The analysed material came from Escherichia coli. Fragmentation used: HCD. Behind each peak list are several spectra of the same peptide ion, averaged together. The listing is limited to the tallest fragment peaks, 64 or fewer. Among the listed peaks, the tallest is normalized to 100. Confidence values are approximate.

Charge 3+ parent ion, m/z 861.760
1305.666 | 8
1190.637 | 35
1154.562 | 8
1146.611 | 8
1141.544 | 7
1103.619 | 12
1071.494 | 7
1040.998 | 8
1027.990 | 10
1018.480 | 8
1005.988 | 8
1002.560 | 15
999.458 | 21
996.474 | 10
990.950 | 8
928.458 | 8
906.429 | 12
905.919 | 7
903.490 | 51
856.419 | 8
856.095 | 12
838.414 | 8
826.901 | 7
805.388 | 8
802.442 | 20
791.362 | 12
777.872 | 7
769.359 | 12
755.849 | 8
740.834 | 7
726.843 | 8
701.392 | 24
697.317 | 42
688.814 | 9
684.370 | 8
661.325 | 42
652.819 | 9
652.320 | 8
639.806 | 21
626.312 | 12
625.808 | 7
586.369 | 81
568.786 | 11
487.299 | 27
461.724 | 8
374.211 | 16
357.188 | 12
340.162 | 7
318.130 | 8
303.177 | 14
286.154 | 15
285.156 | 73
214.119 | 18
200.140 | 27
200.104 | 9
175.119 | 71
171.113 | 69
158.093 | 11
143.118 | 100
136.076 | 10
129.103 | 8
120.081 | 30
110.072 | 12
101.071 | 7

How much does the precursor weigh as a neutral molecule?
It is 2582.258 Da, since (m/z − 1.00728) × 3 gives that value.

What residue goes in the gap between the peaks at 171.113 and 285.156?
The distance between the peaks is 114.043, which fits the residue mass of asparagine (N), 114.043.

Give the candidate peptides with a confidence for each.
AVNLNEGTLTLNDSTVTTDVIAQR with a potassium ion in place of a proton (+37.956 Da); the site is not settled - 99%

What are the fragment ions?
101.071 -> immonium Q, 143.118 -> a2, 158.093 -> y1-NH3, 171.113 -> b2, 175.119 -> y1, 200.104 -> AQ internal, 214.119 -> VN internal, 285.156 -> b3, 286.154 -> y2-NH3, 303.177 -> y2, 318.130 -> TTD internal, 357.188 -> y3-NH3, 374.211 -> y3, 487.299 -> y4, 586.369 -> y5, 684.370 -> y6-NH3, 701.392 -> y6, 802.442 -> y7, 903.490 -> y8, 1002.560 -> y9, 1027.990 -> y19-NH3^2+, 1141.544 -> y21-NH3^2+, 1190.637 -> y11, 1305.666 -> y12

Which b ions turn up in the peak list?
b2 and b3.

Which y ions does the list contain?
y1, y2, y3, y4, y5, y6, y7, y8, y9, y11 and y12.